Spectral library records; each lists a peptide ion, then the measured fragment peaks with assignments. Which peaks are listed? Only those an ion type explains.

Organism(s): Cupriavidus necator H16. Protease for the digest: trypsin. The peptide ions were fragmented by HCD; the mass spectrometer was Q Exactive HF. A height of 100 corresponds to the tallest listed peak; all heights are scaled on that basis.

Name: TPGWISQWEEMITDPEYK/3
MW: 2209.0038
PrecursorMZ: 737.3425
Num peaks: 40
159.09 40 Imm-W
171.11 3 a2
197.13 4 int. IT-H2O
199.11 4 b2
215.14 3 int. IT
216.10 3 int. SQ
227.10 12 int. PE
241.08 7 int. EE-H2O
259.09 10 int. EE
292.17 3 y2-H2O
310.18 29 y2
316.13 7 int. WE
341.16 8 int. PGW
342.13 4 int. DPE
390.17 8 int. PEY
414.21 4 a4
442.21 8 b4
443.18 3 int. TDPE
445.17 5 int. WEE
454.25 6 int. PGWI
518.26 4 y4-H2O
536.27 100 y4
555.29 16 b5
642.33 4 b6
651.30 15 y5
752.35 66 y6
770.38 22 b7
865.43 41 y7
928.47 3 a8
938.45 5 b8-H2O
956.46 18 b8
996.47 21 y8
1085.50 14 b9
1107.50 3 y9-H2O
1125.51 18 y9
1196.54 5 b10-H2O
1214.55 29 b10
1254.56 5 y10
1327.58 4 b11-H2O
1345.59 7 b11
ID confidence: 99%

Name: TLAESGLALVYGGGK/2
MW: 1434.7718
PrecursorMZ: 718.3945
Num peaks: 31
102.06 13 Imm-E
129.10 9 y1-H2O
136.08 24 Imm-Y
143.12 10 int. GL-CO
147.11 9 y1
157.13 33 int. LA-CO
171.11 7 int. GL
173.09 8 int. AE-CO
185.13 16 int. LA
187.14 100 a2
197.13 10 b2-H2O
199.07 5 int. ES-H2O
201.09 16 int. AE
215.14 65 b2
217.08 5 int. ES
242.15 5 int. GLA
258.14 6 int. SGL
286.18 19 b3
288.12 5 int. AES
318.18 19 y4
329.18 6 int. SGLA
415.22 6 b4
481.24 33 y5
580.31 20 y6
693.39 16 y7
764.43 26 y8
877.51 7 y9
934.54 21 y10
1021.57 33 y11
1150.61 17 y12
1221.65 35 y13
ID confidence: 99%

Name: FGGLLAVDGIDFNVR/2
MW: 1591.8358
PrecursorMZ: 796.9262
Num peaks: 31
120.08 32 Imm-F
143.12 10 int. GL-CO
157.13 5 int. LA-CO
171.11 6 int. GL
175.12 19 y1
185.13 8 int. LA
199.18 8 int. LL-CO
205.10 13 b2
227.18 7 int. LL
228.13 19 int. GGL
262.12 62 b3
274.19 3 y2
284.20 7 int. GLL
341.22 16 int. GGLL
347.21 50 a4
355.23 3 int. GLLA
375.20 32 b4
388.23 4 y3
460.29 23 a5
488.29 10 b5
531.33 13 a6
535.30 32 y4
559.32 12 b6
650.33 17 y5
763.41 8 y6
820.43 65 y7
935.46 81 y8
1016.53 4 y9-H2O
1034.53 72 y9
1105.56 100 y10
1218.65 41 y11
ID confidence: 99%

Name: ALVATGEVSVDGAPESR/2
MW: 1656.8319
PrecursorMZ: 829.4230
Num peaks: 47
157.13 23 a2
171.11 5 int. VA
173.09 4 int. AT
175.12 7 y1
185.13 57 b2
226.12 3 int. GAP
254.15 5 int. VAT-H2O
262.15 18 y2
272.16 5 int. VAT
284.20 54 b3
286.14 3 int. GEV
288.12 8 int. TGE
327.24 5 a4
341.15 3 int. DGAP
355.23 16 b4
359.16 7 int. ATGE
385.24 4 int. LVAT
387.19 5 int. TGEV
428.29 4 a5
438.27 6 b5-H2O
456.28 8 b5
471.22 5 y4-NH3
488.25 53 y4
495.29 6 b6-H2O
513.30 3 b6
559.28 7 y5
614.35 3 a7
616.30 56 y6
624.33 8 b7-H2O
642.34 15 b7
678.82 7 y14-H2O^2
723.41 6 b8-H2O
728.36 5 y15-H2O^2
731.33 45 y7
741.42 6 b8
810.44 4 b9-H2O
820.42 5 precursor-H2O^2
899.42 3 y9-H2O
917.43 100 y9
1016.50 49 y10
1145.54 22 y11
1202.57 77 y12
1285.60 3 y13-H2O
1303.61 63 y13
1356.64 6 y14-H2O
1374.65 43 y14
1473.72 8 y15
ID confidence: 99%